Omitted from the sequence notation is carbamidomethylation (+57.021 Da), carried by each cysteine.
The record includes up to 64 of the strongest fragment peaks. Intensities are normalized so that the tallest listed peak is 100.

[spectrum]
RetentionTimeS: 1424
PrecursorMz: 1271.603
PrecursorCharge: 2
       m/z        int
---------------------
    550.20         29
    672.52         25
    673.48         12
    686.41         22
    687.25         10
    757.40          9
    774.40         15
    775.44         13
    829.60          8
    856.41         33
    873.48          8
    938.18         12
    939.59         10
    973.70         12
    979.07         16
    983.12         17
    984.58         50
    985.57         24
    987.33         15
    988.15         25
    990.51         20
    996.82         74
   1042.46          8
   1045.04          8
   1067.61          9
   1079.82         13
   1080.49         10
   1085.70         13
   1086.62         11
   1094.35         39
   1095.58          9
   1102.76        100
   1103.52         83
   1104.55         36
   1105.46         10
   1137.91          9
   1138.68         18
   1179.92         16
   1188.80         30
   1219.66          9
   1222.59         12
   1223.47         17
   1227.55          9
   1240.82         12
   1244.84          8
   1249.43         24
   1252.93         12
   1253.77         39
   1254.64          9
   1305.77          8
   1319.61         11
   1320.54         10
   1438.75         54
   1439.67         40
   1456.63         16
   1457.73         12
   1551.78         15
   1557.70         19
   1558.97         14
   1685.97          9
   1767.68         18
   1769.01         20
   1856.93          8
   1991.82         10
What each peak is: 550.20 [y5], 757.40 [y7-NH3], 774.40 [y7], 990.51 [y9], 1138.68 [b21++], 1223.47 [b11], 1319.61 [y12], 1320.54 [y12 isotope], 1456.63 [y13], 1457.73 [y13 isotope], 1557.70 [y14], 1685.97 [y15], 1769.01 [b16]
Sequence: TREENGAVKTHTN[+0.9840]ISESHPN[+0.9840]ATF
Match probability: 0.85
Elemental formula: C106H164N32O41 | Intensity explained: 16% | From protein: Immunoglobulin mu heavy chain (P0DOX6) | Species: Homo sapiens | Precursor neutral mass: 2541.191 Da | Order not fixed by the main ion series: T1-V8, T12-I14, S15-E16, S17-H18, P19-A21, T22-F23

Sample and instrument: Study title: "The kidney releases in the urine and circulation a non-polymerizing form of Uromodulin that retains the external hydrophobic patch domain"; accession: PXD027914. The sample was prepared from Homo sapiens. Sample details: method: Orbitrap Fusion Lumos, chymotrypsin digest, CID. Digest: chymotrypsin. Fragment ions were generated by CID. Expect fragment mass errors of up to 0.5 m/z.